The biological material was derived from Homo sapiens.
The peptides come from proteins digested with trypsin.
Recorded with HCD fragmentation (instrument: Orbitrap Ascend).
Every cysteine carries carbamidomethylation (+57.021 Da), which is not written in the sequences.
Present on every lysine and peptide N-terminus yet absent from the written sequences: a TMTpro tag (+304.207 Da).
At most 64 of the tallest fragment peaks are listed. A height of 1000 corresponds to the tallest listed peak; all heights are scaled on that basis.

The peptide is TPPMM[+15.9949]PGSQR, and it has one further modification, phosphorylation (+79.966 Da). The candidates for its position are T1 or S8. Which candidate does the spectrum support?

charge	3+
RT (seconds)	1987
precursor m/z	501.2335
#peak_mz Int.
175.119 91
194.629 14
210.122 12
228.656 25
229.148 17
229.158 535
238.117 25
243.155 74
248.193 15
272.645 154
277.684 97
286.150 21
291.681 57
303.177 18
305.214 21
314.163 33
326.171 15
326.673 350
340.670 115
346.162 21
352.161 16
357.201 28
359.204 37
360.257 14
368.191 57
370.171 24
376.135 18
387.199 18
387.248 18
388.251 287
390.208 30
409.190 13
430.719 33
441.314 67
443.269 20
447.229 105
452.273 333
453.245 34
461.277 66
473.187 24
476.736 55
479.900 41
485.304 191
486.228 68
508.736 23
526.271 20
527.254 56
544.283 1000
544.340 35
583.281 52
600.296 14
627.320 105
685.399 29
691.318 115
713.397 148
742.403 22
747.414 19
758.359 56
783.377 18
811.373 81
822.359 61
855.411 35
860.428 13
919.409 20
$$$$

T1 is the site: T[+79.9663]PPMM[+15.9949]PGSQR. Agreement with y5++ at 272.645, y5 at 544.283 and y6 at 691.318 is found for T1 but not for S8.

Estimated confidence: 0.99
Matched peaks: 175.12 y1, 303.18 y2, 390.21 y3, 447.23 y4, 544.28 y5, 272.65 y5++, 691.32 y6, 346.16 y6++, 822.36 y7, 919.41 y8, 508.74 y9++, 486.23 b1, 583.28 b2, 811.37 b4, 286.15 y2-NH3, 526.27 y5-H2O, 527.25 y5-NH3, 627.32 y6-CH4SO, 314.16 y6-CH4SO++, 758.36 y7-CH4SO, 855.41 y8-CH4SO, 476.74 y9-CH4SO++, 485.30 b2-H3PO4, 713.40 b4-H3PO4, 860.43 b5-H3PO4, 783.38 a4, 479.90 precursor-CH4SO+++, 370.17 internal-PGSQ, 376.14 internal-PMM[+15.9949], 473.19 internal-PPMM[+15.9949], 305.21 tag ion